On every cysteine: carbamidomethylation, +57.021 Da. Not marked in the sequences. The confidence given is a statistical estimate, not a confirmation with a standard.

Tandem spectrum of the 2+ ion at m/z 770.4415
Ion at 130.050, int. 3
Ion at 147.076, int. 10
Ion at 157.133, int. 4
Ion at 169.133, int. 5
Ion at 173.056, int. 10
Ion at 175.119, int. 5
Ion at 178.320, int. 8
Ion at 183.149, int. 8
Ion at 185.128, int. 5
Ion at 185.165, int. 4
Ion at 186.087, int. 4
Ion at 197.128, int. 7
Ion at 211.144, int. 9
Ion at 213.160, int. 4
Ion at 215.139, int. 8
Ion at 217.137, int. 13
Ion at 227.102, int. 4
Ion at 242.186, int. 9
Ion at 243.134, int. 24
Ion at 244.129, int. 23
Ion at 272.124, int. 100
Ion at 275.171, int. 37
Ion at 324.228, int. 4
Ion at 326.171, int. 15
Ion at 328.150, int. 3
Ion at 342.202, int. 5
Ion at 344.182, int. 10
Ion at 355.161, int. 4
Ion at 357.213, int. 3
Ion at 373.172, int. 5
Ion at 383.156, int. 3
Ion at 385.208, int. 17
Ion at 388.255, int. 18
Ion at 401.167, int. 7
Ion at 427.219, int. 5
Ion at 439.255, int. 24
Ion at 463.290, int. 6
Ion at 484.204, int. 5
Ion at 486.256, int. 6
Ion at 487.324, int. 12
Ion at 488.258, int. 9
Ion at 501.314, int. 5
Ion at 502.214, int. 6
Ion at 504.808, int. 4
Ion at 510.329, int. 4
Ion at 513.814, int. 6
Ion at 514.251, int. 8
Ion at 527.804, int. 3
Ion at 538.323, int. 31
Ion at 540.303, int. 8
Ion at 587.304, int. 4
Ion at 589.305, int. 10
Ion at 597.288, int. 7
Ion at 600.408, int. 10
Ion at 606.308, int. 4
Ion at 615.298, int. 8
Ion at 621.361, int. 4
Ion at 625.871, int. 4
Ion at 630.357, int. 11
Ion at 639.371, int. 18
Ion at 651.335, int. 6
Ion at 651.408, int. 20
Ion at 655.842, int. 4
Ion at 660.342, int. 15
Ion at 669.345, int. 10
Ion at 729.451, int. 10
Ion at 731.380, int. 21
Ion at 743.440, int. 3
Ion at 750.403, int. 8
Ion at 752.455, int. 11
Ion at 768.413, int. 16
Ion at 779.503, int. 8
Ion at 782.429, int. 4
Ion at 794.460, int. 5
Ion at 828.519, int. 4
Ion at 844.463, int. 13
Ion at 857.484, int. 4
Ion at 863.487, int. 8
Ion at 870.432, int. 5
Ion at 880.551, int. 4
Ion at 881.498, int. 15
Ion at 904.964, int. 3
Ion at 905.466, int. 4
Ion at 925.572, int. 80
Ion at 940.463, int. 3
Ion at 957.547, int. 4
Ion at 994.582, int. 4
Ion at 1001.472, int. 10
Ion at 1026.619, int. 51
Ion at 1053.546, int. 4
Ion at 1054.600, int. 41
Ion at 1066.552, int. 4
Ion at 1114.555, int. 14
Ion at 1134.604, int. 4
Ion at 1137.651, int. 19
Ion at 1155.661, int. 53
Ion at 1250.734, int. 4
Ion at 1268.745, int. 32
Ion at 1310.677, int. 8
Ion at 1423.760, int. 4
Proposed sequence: DGVIETPVELVLKQ - weak or DGVIETPVELVIKQ - weak
The I/L forms fit the peaks equally well.
Neutral mass: 1538.868 Da
Assignments (best match): 130.050: y1-NH3+; 147.076: y1+; 169.133: int. PV-CO; 173.056: b2+; 185.165: int. VI-CO; 197.128: int. PV; 213.160: int. VI; 215.139: int. IE-CO; 242.186: int. LK; 243.134: int. IE; 244.129: a3+; 272.124: b3+; 275.171: y2+; 326.171: int. PVE; 328.150: int. ETP; 342.202: int. VIE; 344.182: int. IET; 357.213: a4+; 385.208: b4+; 388.255: y3+; 427.219: int. ETPV; 439.255: int. PVEL; 463.290: y8++; 486.256: a5+; 487.324: y4+; 504.808: y9-H2O++; 513.814: y9++; 514.251: b5+; 538.323: int. PVELV; 587.304: a6+; 597.288: b6-H2O+; 600.408: y5+; 615.298: b6+; 625.871: y11-H2O++; 651.408: int. PVELVL; 729.451: y6+; 828.519: y7+; 925.572: y8+; 940.463: b9+; 1026.619: y9+; 1053.546: b10+; 1134.604: b11-H2O+; 1137.651: y10-H2O+; 1155.661: y10+; 1250.734: y11-H2O+; 1268.745: y11+

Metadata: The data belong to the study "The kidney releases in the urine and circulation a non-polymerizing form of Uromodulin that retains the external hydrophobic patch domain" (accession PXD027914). Conditions of this sample: organism: Homo sapiens; method: Orbitrap Fusion Lumos, trypsin digest, EThcD. The enzyme used for digestion was trypsin. Fragmentation mode: HCD.